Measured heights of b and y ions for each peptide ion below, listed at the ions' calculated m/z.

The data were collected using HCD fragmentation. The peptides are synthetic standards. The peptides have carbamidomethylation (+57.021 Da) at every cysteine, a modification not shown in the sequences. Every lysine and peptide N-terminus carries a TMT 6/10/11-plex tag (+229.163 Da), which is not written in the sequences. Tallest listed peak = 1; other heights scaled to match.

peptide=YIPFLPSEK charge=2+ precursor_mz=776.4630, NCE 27
376.276, 0.10 y1 | 393.234, 0.37 b1 | 505.318, 0.06 y2 | 506.318, 1.00 b2 | 523.808, 0.03 y7(2+) | 580.350, 0.06 y8(2+) | 689.403, 0.36 y4 | 750.439, 0.06 b4
802.487, 0.06 y5 | 863.523, 0.15 b5 | 949.556, 0.02 y6 | 1046.608, 0.53 y7 | 1047.608, 0.18 b7 | 1159.692, 0.05 y8 | 1176.650, 0.02 b8

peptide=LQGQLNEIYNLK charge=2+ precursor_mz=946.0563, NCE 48
343.254, 1.00 b1 | 376.276, 0.69 y1 | 471.313, 0.66 b2 | 489.360, 0.27 y2 | 528.334, 0.41 b3 | 603.403, 0.17 y3 | 656.393, 0.69 b4 | 766.466, 0.11 y4
769.477, 0.20 b5 | 879.550, 0.03 y5 | 883.520, 0.29 b6 | 1012.562, 0.24 b7 | 1125.646, 0.04 b8

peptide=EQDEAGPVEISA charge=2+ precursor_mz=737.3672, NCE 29
177.087, 0.18 y2 | 290.171, 0.07 y3 | 419.214, 0.03 y4 | 487.271, 0.02 b2 | 602.298, 0.08 b3 | 615.335, 0.02 y6 | 672.356, 0.01 y7 | 731.341, 0.16 b4
802.378, 0.46 b5 | 859.399, 1.00 b6 | 956.452, 0.01 b7 | 1055.521, 0.29 b8 | 1184.563, 0.55 b9 | 1297.647, 0.05 b10

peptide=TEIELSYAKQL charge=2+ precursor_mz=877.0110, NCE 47
132.102, 0.01 y1 | 260.160, 0.01 y2 | 331.218, 0.42 b1 | 460.260, 1.00 b2 | 573.345, 0.29 b3 | 617.418, 0.08 y3 | 688.456, 0.05 y4 | 702.387, 0.47 b4
815.471, 0.14 b5 | 851.519, 0.02 y5 | 902.503, 0.11 b6 | 938.551, 0.02 y6 | 1065.567, 0.01 b7 | 1136.604, 0.02 b8

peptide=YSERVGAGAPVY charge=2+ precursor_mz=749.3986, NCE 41
182.081, 0.21 y1 | 281.150, 0.32 y2 | 378.202, 0.42 y3 | 393.234, 0.52 b1 | 449.239, 0.03 y4 | 461.253, 0.08 b6(2+) | 480.266, 0.40 b2 | 496.772, 0.10 b7(2+)
525.282, 0.73 b8(2+) | 560.801, 0.40 b9(2+) | 609.308, 1.00 b3 | 658.862, 0.08 b11(2+) | 765.409, 0.19 b4 | 889.489, 0.29 y9 | 921.499, 0.11 b6 | 992.536, 0.13 b7
1018.532, 0.10 y10 | 1049.558, 0.60 b8 | 1105.564, 0.29 y11 | 1120.595, 0.31 b9

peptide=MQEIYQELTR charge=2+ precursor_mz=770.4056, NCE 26
175.119, 0.85 y1 | 276.167, 0.12 y2 | 361.211, 0.94 b1 | 389.251, 0.73 y3 | 489.269, 0.42 b2 | 518.293, 0.12 y4 | 590.304, 0.10 y9(2+) | 618.312, 0.83 b3
646.352, 0.18 y5 | 731.396, 1.00 b4 | 809.415, 0.48 y6 | 894.459, 0.54 b5 | 922.499, 0.63 y7 | 1022.518, 0.43 b6 | 1051.542, 0.44 y8 | 1151.560, 0.92 b7
1179.600, 0.86 y9 | 1264.645, 0.34 b8 | 1365.692, 0.38 b9

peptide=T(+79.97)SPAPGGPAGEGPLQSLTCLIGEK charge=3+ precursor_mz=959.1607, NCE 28
376.276, 0.52 y1 | 411.184, 0.07 b1 | 498.216, 0.07 b2 | 505.318, 0.17 y2 | 562.340, 1.00 y3 | 666.306, 0.80 b4 | 675.424, 0.39 y4 | 788.508, 0.20 y5
794.453, 0.08 y12(2+) | 877.402, 0.22 b7 | 948.539, 0.22 y6 | 1045.492, 0.21 b9 | 1049.586, 0.29 y7 | 1102.513, 0.07 b10 | 1105.588, 0.18 y20(2+) | 1162.670, 0.11 y8
1231.556, 0.31 b11 | 1249.702, 0.27 y9 | 1288.577, 0.15 b12 | 1498.714, 0.08 b14

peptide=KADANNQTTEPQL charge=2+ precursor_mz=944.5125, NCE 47
132.102, 0.19 y1 | 260.160, 0.30 y2 | 357.213, 0.53 y3 | 536.811, 0.79 b6(2+) | 587.428, 0.79 b1 | 600.841, 0.28 b7(2+) | 651.364, 0.04 b8(2+) | 658.465, 0.19 b2
773.492, 1.00 b3 | 844.529, 0.12 b4 | 958.572, 0.25 b5 | 1072.615, 0.21 b6 | 1200.674, 0.07 b7

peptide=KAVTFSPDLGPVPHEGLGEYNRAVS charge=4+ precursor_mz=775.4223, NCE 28
329.736, 0.03 b2(2+) | 379.270, 0.10 b3(2+) | 429.794, 0.04 b4(2+) | 503.328, 0.04 b5(2+) | 546.845, 0.21 b6(2+) | 635.705, 0.29 b14(3+) | 652.884, 0.67 b8(2+) | 666.321, 0.04 y12(2+)
678.719, 0.33 b15(3+) | 697.726, 0.13 b16(3+) | 709.426, 0.22 b9(2+) | 714.847, 1.00 y13(2+) | 735.421, 0.26 b17(3+) | 737.937, 0.94 b10(2+) | 754.428, 0.18 b18(3+) | 786.464, 0.14 b11(2+)
797.442, 0.09 b19(3+) | 812.908, 0.05 y15(2+) | 835.998, 0.76 b12(2+) | 895.427, 0.14 y8 | 897.960, 0.21 y17(2+) | 1004.000, 0.11 y19(2+) | 1065.532, 0.22 y10 | 1092.682, 0.04 b6
1171.574, 0.04 y22(2+) | 1194.575, 0.17 y11 | 1331.634, 0.04 y12 | 1428.687, 0.13 y13

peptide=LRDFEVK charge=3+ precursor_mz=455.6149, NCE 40
250.181, 0.22 b2(2+) | 307.695, 0.59 b3(2+) | 343.254, 0.19 b1 | 376.276, 1.00 y1 | 381.229, 0.05 b4(2+) | 445.750, 0.35 b5(2+) | 475.344, 0.86 y2 | 495.285, 0.06 b6(2+)
499.355, 0.05 b2 | 511.795, 0.03 y6(2+) | 614.382, 0.08 b3 | 751.455, 0.18 y4 | 866.482, 0.11 y5 | 890.493, 0.22 b5 | 989.562, 0.06 b6

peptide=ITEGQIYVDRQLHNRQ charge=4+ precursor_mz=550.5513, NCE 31
147.076, 0.02 y1 | 277.643, 0.02 y4(2+) | 317.846, 0.04 y7(3+) | 343.254, 0.05 b1 | 389.211, 0.01 y9(3+) | 417.220, 0.03 y3 | 443.565, 0.11 y10(3+) | 444.302, 0.09 b2
476.265, 0.08 y7(2+) | 481.260, 0.07 y11(3+) | 533.779, 0.08 y8(2+) | 542.953, 0.01 y13(3+) | 554.279, 0.03 y4 | 573.345, 0.20 b3 | 583.313, 0.32 y9(2+) | 630.366, 0.15 b4
664.845, 1.00 y10(2+) | 721.387, 0.35 y11(2+) | 758.425, 0.35 b5 | 766.917, 0.01 b11(2+) | 785.416, 0.01 y12(2+) | 813.927, 0.03 y13(2+) | 871.509, 0.06 b6

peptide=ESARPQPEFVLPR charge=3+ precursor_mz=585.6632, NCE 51
175.119, 0.96 y1 | 193.132, 0.03 y3(2+) | 272.172, 0.74 y2 | 337.195, 0.21 b4(2+) | 359.213, 0.75 b1 | 385.256, 0.18 y3 | 385.722, 0.05 b5(2+) | 429.248, 0.05 y7(2+)
446.245, 1.00 b2 | 449.751, 0.42 b6(2+) | 484.324, 0.18 y4 | 498.277, 0.13 b7(2+) | 517.282, 0.59 b3 | 562.799, 0.89 b8(2+) | 631.393, 0.43 y5 | 636.333, 0.16 b9(2+)
673.383, 0.07 b4 | 742.409, 0.08 b11(2+) | 760.435, 0.13 y6 | 770.436, 0.08 b5 | 857.488, 0.41 y7 | 898.494, 0.03 b6 | 985.547, 0.09 y8 | 1082.599, 0.20 y9
1124.590, 0.11 b8